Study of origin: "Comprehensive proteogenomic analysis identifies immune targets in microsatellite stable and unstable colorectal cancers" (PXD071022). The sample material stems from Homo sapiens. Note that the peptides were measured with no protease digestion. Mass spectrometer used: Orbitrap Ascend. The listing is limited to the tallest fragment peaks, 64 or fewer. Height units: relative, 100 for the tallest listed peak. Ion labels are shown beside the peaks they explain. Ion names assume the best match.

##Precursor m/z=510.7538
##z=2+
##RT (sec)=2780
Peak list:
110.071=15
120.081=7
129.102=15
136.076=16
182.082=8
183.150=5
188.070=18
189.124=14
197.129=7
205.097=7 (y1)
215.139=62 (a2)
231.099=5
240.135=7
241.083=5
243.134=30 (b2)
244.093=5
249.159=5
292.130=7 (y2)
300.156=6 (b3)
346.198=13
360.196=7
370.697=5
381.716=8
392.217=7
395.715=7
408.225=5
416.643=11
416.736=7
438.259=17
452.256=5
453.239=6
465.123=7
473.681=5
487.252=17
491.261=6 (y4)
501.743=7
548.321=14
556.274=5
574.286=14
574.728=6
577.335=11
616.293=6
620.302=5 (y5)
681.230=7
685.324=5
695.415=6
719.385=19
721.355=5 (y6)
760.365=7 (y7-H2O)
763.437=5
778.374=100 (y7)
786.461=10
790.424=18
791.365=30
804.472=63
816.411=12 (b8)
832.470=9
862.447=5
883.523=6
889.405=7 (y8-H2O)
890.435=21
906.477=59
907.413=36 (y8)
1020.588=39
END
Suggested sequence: LEGTEKASW
Probability: 0.99
Molecular formula: C45H69N11O16 | Precursor mass error: +0.7 ppm | Share of listed intensity explained: 32% | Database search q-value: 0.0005 | Protein match: ETS-related transcription factor Elf-3 (ELF3, P78545) | Taxon: Homo sapiens | Neutral mass: 1019.493 Da